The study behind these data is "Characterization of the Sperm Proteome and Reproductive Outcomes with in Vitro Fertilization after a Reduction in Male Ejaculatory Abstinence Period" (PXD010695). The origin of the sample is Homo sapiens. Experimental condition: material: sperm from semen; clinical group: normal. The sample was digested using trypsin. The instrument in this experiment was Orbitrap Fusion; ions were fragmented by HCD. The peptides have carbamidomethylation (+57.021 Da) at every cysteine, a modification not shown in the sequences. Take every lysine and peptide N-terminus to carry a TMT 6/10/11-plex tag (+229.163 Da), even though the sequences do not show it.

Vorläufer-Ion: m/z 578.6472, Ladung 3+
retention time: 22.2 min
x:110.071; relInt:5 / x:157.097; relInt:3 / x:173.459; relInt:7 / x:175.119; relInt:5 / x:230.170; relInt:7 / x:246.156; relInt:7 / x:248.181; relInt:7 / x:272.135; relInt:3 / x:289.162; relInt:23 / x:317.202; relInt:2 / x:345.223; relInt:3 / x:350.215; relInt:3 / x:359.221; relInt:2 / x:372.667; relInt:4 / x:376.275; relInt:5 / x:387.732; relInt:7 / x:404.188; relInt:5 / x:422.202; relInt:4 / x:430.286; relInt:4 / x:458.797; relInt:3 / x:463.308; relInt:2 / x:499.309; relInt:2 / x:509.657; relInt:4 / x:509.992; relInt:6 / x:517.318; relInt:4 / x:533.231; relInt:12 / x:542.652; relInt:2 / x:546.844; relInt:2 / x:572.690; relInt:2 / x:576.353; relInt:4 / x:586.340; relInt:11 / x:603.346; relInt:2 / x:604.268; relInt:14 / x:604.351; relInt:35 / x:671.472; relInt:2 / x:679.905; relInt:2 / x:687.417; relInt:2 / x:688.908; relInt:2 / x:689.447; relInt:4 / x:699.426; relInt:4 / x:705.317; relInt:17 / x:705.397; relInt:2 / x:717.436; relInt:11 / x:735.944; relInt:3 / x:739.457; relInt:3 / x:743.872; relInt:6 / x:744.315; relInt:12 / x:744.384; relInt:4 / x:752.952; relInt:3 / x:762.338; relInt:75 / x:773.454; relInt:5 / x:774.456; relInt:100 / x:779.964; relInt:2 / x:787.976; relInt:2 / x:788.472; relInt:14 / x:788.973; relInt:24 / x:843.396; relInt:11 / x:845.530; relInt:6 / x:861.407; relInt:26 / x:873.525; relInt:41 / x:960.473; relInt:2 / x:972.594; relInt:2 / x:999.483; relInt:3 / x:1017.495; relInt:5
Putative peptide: SISSIGVVGTAEDNR (confidence 0.99)
Mods: only the fixed ones; Mass error: +2.3 ppm; Share of listed intensity explained: 74%; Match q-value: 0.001
Matched peaks: 157.097 = internal GV | 175.119 = y1 | 230.170 = tag ion | 272.135 = y2-NH3 | 289.162 = y2 | 317.202 = b1 | 372.667 = y7-H2O(2+) | 404.188 = y3 | 422.202 = y8-H2O(2+) | 430.286 = b2 | 499.309 = b3-H2O | 517.318 = b3 | 533.231 = y4 | 576.353 = a4 | 586.340 = b4-H2O | 604.268 = y5 | 604.351 = b4 | 699.426 = b5-H2O | 705.317 = y6 | 717.436 = b5 | 762.338 = y7 | 774.456 = b6 | 843.396 = y8-H2O | 845.530 = a7 | 861.407 = y8 | 873.525 = b7 | 960.473 = y9 | 972.594 = b8 | 999.483 = y10-H2O | 1017.495 = y10